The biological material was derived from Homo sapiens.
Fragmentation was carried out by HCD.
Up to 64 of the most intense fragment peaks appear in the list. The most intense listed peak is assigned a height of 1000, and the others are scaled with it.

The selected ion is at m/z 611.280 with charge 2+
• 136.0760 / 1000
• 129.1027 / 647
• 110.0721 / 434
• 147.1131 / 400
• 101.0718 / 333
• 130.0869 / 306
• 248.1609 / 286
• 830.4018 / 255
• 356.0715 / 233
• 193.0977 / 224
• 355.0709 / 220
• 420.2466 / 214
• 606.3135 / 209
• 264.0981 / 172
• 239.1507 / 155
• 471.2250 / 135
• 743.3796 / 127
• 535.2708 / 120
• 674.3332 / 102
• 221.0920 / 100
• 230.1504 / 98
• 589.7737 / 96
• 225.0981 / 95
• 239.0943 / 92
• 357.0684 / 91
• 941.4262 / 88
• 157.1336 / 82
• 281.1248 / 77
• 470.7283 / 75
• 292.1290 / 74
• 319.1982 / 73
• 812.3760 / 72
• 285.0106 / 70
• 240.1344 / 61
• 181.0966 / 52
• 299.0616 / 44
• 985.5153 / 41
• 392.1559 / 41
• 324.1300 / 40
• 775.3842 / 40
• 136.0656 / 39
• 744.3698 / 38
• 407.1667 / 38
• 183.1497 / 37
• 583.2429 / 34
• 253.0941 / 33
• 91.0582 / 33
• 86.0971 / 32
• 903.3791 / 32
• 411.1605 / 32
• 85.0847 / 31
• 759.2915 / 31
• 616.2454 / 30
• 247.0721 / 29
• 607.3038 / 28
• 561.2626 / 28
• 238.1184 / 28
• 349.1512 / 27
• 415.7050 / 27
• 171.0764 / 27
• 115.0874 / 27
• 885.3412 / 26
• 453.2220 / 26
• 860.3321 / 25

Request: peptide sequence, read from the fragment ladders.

Precursor at m/z 611.280 and 2+, hence neutral mass 1220.545 Da.

y series, read from the C-terminus, beginning at water plus a proton (19.018):
y1 147.1131: +128.0953 = K
y2 248.1609: +101.0478 = T
y3 319.1982: +71.0373 = A
y4 420.2466: +101.0484 = T
y5 535.2708: +115.0242 = D
y6 606.3135: +71.0427 = A
y8 830.4018: +224.0883 = a gap (could be H + S, in either order)
What remains between the final y ion and the whole peptide (MH+)? 391.15 = a gap that this step does not resolve

b series from the N-terminal end, starting value H+ (1.007):
b(n) 264.0981: +263.0908 = a gap that this step does not resolve
b(n) 392.1559: +128.0578 = Q
b(n) 616.2454: +224.0895 = a gap (could be H + S, in either order)

From these steps alone: [263.0908]Q[224.0895]ADTATK.

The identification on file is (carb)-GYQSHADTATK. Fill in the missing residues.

263.0908 Da is (carb)-GY, whose residues add up to 263.091.
224.0895 Da is SH, whose residues add up to 224.091.
Peptide mass: 1220.542 Da (calculated).

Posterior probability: 99%
Marked peaks:
m/z 136.0760: immonium Y
m/z 129.1027: y1-H2O+
m/z 110.0721: immonium H
m/z 147.1131: y1+
m/z 101.0718: immonium Q
m/z 130.0869: y1-NH3+
m/z 248.1609: y2+
m/z 830.4018: y8+
m/z 420.2466: y4+
m/z 606.3135: y6+
m/z 264.0981: b2+
m/z 471.2250: y9-NH3++
m/z 535.2708: y5+
m/z 230.1504: y2-H2O+
m/z 225.0981: SH internal
m/z 941.4262: y9-NH3+
m/z 470.7283: y9-H2O++
m/z 292.1290: YQ internal
m/z 319.1982: y3+
m/z 392.1559: b3+
m/z 324.1300: HAD internal
m/z 411.1605: SHAD internal
m/z 616.2454: b5+
m/z 561.2626: y10++
m/z 415.7050: y8++